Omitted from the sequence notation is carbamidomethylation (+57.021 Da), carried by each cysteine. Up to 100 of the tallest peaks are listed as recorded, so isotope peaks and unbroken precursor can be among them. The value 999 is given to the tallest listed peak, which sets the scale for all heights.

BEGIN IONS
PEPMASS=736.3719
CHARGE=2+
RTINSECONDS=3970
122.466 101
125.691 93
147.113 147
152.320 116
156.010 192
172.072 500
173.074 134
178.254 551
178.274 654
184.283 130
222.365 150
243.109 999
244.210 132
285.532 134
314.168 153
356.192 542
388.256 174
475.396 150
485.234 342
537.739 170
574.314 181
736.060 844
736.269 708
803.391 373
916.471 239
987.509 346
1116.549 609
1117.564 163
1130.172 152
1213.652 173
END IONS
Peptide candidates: {"[Carbamyl]-GAAIEALNDGELQK": "highly likely, 90%"}
PTMs: carbamylation on the N-terminus; Chemical formula: C61H102N18O24; Share of listed intensity explained: 51%; Bond coverage: 9 of 13; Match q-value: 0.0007; Source protein: Hsc70-interacting protein (St13, Q99L47); Residues: 118-131; Measured neutral mass: 1470.729 Da; Residues the ladder does not order: G1-A2, N8-D9, G10-E11, L12-Q13
Identified fragments:
243.11: b3
1116.55: y10
356.19: b4
172.07: b2
803.39: y7
987.51: y9
485.23: b5
916.47: y8
574.31: y5
388.26: y3
314.17: int(AIE)
147.11: y1
173.07: b2 isotope

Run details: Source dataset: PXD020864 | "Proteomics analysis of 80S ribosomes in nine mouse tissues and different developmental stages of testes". Biological source: Mus musculus. Conditions of this sample: material: testis; time: adult; extract: 80S ribosome (monosome) proteins. The digestion used trypsin. Spectra were recorded on Orbitrap Fusion Lumos using HCD fragmentation.